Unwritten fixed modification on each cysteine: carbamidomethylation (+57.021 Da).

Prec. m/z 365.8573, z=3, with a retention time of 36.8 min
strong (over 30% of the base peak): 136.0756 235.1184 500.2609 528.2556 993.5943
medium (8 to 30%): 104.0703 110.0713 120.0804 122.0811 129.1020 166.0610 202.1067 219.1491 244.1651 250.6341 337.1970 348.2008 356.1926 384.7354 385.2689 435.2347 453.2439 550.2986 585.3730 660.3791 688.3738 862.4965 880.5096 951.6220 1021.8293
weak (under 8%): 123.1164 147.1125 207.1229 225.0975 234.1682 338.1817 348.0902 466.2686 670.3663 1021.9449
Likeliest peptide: EPRYPPHSL 0.99
Mods: none | Monoisotopic mass: 1094.5509 Da | Intensity explained: 35% | Cleavages seen: 4 of 8
Annotation: y3 at 356.19, y4 at 453.24, y5 at 550.30, y7++ at 435.23, y3-H2O at 338.18, b4-H2O at 528.26, immonium H at 110.07, immonium Y at 136.08

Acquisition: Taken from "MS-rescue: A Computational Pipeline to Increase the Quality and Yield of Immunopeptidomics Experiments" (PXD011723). The origin of the sample is Homo sapiens. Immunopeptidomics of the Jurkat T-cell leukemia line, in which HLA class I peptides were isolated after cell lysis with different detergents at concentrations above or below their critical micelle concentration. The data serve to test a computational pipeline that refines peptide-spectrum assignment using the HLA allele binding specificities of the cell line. The analysis was done without digesting the sample with a protease. Acquisition was done on Orbitrap Fusion Lumos.